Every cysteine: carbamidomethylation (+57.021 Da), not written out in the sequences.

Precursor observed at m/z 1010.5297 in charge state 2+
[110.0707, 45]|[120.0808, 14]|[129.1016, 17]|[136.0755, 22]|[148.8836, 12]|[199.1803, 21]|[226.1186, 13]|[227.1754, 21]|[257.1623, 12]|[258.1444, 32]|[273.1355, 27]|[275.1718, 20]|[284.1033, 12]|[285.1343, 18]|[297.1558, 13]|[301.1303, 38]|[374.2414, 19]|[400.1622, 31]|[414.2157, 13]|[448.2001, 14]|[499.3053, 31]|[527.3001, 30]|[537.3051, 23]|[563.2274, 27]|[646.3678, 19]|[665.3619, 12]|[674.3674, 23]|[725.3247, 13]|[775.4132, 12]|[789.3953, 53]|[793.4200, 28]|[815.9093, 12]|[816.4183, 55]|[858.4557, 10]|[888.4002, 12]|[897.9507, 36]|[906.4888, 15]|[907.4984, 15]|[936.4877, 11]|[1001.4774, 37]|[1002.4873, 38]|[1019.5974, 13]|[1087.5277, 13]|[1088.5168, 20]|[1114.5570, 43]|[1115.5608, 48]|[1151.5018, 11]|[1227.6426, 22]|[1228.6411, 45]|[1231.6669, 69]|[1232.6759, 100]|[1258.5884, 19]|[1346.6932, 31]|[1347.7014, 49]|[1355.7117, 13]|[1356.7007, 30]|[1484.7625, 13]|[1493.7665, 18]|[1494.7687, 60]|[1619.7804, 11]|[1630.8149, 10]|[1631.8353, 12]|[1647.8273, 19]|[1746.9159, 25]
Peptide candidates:
- LIYHFDPDIIQQYVQK - secure, 99%
Chemical formula: C96H142N22O26
Error: -0.8 ppm
Explained intensity: 64%
Cleavages seen: 12 of 15
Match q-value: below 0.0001
Stretches of unproven order: P7-D8, Q15-K16
Peak annotations: 275.1718 -> y2 | 374.2414 -> y3 | 537.3051 -> y4 | 665.3619 -> y5 | 793.4200 -> y6 | 1019.5974 -> y8 | 1231.6669 -> y10 | 1346.6932 -> y11 | 1493.7665 -> y12 | 1630.8149 -> y13 | 815.9093 -> y13(2+) | 227.1754 -> b2 | 527.3001 -> b4 | 674.3674 -> b5 | 789.3953 -> b6 | 1001.4774 -> b8 | 1114.5570 -> b9 | 1227.6426 -> b10 | 1355.7117 -> b11 | 129.1016 -> y1-18 | 257.1623 -> y2-18 | 258.1444 -> y2-17 | 199.1803 -> a2 | 499.3053 -> a4 | 646.3678 -> a5 | 400.1622 -> HFD internal | 414.2157 -> IYH internal | 448.2001 -> YHF internal | 563.2274 -> YHFD internal | 110.0707 -> immonium H | 120.0808 -> immonium F | 136.0755 -> immonium Y | 1002.4873 -> b8+i | 1115.5608 -> b9+i | 1232.6759 -> y10+i | 1347.7014 -> y11+i

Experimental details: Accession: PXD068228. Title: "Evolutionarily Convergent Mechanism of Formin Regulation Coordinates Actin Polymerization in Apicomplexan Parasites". The material is from Toxoplasma gondii ME49. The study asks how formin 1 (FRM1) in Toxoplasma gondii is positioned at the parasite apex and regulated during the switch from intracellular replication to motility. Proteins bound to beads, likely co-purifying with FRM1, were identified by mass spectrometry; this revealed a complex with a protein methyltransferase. Conditions of this sample: strain: ME49; extract: in-gel tryptic digest. Proteins were cut into peptides with trypsin. MS/MS acquired on Orbitrap Eclipse.